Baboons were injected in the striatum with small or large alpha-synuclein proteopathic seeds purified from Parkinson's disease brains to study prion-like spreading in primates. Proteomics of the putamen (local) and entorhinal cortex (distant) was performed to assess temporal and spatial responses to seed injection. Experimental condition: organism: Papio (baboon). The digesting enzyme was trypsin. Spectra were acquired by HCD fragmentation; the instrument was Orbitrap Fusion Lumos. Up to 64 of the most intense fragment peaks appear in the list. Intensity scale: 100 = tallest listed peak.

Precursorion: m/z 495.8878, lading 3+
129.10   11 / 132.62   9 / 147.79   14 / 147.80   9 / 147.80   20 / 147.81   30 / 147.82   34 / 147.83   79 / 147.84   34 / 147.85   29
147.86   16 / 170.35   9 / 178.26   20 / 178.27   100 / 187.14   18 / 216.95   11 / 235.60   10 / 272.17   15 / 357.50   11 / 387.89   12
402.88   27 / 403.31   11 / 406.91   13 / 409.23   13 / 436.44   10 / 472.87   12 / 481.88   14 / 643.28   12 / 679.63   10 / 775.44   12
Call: NRDEQESAM[+15.9949]HPR
Posterior probability: 0.90
Modifications: oxidation on M9; Chemical formula: C57H92N22O23S; Precursor mass error: -0.7 ppm; Protein: Drebrin-like protein (DBNL, A0A096NRM6); Protein positions: 353-364; Residues whose order the peaks leave open: N1-Q5, E6-M9, P11-R12
Annotated peaks: 272.17 = y2; 409.23 = y3; 643.28 = b5